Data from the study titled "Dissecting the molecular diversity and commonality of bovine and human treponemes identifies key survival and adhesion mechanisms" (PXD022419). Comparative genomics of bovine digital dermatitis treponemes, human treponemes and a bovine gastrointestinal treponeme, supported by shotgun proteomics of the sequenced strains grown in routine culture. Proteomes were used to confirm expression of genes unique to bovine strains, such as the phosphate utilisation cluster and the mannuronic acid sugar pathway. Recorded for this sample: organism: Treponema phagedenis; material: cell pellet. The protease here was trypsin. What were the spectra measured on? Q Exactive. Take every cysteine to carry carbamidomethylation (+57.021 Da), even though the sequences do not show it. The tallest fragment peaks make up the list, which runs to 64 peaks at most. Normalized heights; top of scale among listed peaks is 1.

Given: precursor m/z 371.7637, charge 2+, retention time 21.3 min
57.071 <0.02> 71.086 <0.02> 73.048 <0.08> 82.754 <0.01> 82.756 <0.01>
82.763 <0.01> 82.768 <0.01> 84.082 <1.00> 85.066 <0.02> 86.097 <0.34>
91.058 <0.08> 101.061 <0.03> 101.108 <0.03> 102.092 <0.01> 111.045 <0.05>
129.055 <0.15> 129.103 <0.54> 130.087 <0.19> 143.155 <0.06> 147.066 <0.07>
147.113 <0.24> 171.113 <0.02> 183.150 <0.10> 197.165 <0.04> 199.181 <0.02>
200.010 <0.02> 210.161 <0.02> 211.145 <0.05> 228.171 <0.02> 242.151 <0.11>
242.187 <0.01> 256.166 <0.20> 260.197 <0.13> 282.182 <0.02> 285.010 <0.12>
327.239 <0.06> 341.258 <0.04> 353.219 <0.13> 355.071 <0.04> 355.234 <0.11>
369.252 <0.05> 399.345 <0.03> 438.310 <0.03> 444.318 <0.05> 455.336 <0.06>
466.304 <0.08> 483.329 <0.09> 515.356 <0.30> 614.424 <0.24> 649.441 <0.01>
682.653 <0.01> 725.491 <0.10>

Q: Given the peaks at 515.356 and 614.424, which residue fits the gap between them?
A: The observed gap, 99.068, agrees with the residue mass of valine (V), 99.068.

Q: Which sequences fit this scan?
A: {"KVAALIK": "near certain, 99%"}

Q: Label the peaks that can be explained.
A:
* 84.082 = imm K-NH3
* 129.103 = y1-H2O
* 86.097 = imm L/I
* 515.356 = y5
* 147.113 = y1
* 614.424 = y6
* 256.166 = int. AAL
* 130.087 = y1-NH3
* 353.219 = b4-NH3
* 260.197 = y2
* 355.234 = int. VAAL
* 242.151 = int. VAA
* 483.329 = b5
* 466.304 = b5-NH3
* 455.336 = a5
* 211.145 = b2-NH3
* 369.252 = int. AALI
* 444.318 = y4
* 101.108 = a1
* 228.171 = b2
* 210.161 = b2-H2O
* 282.182 = b3-NH3
* 242.187 = y2-H2O

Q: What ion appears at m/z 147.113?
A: The ion at m/z 147.113 is y1, corresponding to the last residue (K), charge 1+.

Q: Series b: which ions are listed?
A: b2 and b5.

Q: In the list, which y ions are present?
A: y1, y2, y4, y5 and y6.